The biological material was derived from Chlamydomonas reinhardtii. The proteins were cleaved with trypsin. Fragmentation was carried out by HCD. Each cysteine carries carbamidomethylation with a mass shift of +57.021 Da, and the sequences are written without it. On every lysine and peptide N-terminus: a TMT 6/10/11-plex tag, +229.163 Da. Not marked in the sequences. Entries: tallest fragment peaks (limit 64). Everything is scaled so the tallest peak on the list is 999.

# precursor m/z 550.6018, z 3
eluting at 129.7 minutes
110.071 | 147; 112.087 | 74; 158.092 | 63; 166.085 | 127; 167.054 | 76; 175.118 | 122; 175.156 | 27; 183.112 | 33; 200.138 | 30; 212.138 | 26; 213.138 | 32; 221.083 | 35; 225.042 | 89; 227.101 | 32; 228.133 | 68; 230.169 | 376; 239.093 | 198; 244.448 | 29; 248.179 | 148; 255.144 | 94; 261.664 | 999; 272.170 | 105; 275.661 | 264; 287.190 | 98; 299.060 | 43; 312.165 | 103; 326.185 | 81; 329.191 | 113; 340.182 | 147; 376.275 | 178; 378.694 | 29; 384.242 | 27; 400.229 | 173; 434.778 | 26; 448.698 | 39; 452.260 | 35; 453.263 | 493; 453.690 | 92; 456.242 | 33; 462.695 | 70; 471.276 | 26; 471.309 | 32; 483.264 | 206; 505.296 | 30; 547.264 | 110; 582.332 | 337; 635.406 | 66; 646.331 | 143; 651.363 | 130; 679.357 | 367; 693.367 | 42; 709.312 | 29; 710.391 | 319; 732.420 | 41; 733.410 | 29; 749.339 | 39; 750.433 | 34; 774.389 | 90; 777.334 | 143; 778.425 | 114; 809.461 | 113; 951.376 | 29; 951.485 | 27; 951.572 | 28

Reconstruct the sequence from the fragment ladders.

For precursor m/z 550.6018 and charge 3+: neutral mass 1648.784 Da.

The y series is read from the C-terminus and starts from water plus a proton (19.018):
y1 175.118: +156.100 = R
y2 272.170: +97.052 = P
y3 329.191: +57.021 = G
y4 400.229: +71.038 = A
y5 547.264: +147.035 = M(+15.99)
y6 646.331: +99.067 = V
y7 774.389: +128.058 = Q
Last y -> MH+ (whole peptide): 875.40 = a gap that this step does not resolve

The b ions, taken from the N-terminus, build up from a proton (1.007):
b1 287.190: +286.183 = G with the terminal +229.16
b2 384.242: +97.052 = P
b(n) 777.334: +393.092 = a gap that this step does not resolve

b 777.334 plus y 774.389 differs from the neutral mass plus two protons by 99.08 = V

Together the steps give GP[393.092]VQVM[Oxidation]AGPR, with each open stretch written as its mass.

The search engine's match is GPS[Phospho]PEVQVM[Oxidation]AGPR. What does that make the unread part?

The gap of 393.092 is S[Phospho]PE, calculated 393.094.
Total: 1648.785 Da calculated, 1648.784 Da from the precursor.

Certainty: 99%
Matched peaks: y_1 175.118, y_2 272.170, y_3 329.191, y_4 400.229, y_5 547.264, y_6 646.331, y_7 774.389, b_1 287.190, b_2 384.242, b_5 777.334, y_1-NH3 158.092, y_2-NH3 255.144, y_3-NH3 312.165, y_5-CH4SO 483.264, y_6-CH4SO 582.332, y_7-CH4SO 710.391, y_8-CH4SO 809.461, b_3-H3PO4 453.263, b_5-H3PO4 679.357, b_6-H3PO4 778.425, a_5 749.339, int EVQV 456.242, R-NH3 immonium 112.087, whole tag 230.169